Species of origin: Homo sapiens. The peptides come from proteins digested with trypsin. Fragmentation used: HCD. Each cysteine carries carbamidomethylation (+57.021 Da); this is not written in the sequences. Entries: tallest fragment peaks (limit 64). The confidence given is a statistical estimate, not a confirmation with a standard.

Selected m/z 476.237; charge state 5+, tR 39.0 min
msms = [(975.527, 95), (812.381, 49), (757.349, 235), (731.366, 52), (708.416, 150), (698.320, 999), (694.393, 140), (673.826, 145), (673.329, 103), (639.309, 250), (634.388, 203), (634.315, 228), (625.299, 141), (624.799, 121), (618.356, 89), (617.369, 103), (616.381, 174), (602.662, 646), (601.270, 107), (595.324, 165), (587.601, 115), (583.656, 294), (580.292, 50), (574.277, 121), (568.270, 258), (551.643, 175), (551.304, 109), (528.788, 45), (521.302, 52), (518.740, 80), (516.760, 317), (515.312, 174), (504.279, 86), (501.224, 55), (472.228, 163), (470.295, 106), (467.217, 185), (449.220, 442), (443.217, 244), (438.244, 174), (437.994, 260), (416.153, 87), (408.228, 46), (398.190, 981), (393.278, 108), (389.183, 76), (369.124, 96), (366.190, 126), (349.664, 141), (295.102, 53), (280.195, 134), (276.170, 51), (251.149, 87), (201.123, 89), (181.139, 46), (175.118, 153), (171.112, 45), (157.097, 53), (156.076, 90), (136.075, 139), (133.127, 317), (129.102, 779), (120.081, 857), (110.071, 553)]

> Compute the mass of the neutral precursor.
Applying (m/z − 1.00728) × 5 yields 2376.149 Da.

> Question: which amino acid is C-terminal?
Arginine [R].

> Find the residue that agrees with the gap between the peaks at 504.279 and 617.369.
Taking the difference yields 113.090, in agreement with leucine or isoleucine (L/I), residue mass 113.084.

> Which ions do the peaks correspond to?
120.081 (F immonium); 110.071 (H immonium); 449.220 (y11+++); 516.760 (b8++); 568.270 (y4); 639.309 (y5); 467.217 (y3); 175.118 (y1); 673.826 (y11++ M+1); 625.299 (y15+++); 136.075 (Y immonium); 574.277 (y9++); 624.799 (y10++); 587.601 (y14+++); 470.295 (internal KDII); 617.369 (b5); 673.329 (y11++); 416.153 (internal HYD); 504.279 (b4); 501.224 (y8-H2O++); 276.170 (b2); 580.292 (b14+++); 812.381 (y13++)

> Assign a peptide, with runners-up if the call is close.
{"FKDIIHYDPTKQDHATYER": 0.99}

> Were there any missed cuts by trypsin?
No cut occurred after K2 and K11, so the count is 2.

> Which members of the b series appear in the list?
b2, b4, b5, b8 and b14.